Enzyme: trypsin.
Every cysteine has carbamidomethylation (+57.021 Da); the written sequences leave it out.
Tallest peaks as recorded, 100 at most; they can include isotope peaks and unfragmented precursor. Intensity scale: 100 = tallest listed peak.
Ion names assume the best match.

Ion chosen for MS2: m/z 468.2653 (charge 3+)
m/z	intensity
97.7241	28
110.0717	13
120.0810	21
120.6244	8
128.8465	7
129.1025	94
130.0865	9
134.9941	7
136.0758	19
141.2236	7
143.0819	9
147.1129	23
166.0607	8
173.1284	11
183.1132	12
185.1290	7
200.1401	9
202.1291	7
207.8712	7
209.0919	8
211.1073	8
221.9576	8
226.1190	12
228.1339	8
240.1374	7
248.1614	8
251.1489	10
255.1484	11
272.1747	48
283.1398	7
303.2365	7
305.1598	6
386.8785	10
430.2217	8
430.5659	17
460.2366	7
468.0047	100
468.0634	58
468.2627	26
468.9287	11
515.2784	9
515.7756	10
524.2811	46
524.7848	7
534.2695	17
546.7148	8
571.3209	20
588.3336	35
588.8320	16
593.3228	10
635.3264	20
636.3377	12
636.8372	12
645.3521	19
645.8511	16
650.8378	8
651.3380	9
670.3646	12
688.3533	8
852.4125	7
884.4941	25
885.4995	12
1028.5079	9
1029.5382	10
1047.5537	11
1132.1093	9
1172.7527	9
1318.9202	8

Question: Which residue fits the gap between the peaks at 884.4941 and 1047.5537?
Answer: Spacing 163.0596 -> tyrosine (Y), residue mass 163.0633.

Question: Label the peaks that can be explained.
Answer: 147.1129 [y1], 248.1614 [y2], 670.3646 [y5], 884.4941 [y7], 1047.5537 [y8], 524.2811 [y8(2+)], 588.3336 [y9(2+)], 645.3521 [y10(2+)], 228.1339 [b2], 129.1025 [y1-H2O], 130.0865 [y1-NH3], 1029.5382 [y8-H2O], 515.2784 [y8-H2O(2+)], 515.7756 [y8-NH3(2+)], 636.3377 [y10-H2O(2+)], 211.1073 [b2-NH3], 251.1489 [b4-H2O(2+)], 200.1401 [a2], 468.2627 [precursor(3+)], 110.0717 [imm. H], 136.0758 [imm. Y], 524.7848 [y8(2+)+i], 588.8320 [y9(2+)+i], 636.8372 [y10-H2O(2+)+i], 645.8511 [y10(2+)+i], 885.4995 [y7+i]

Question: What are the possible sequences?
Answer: LNKYTLHRETK [near certain]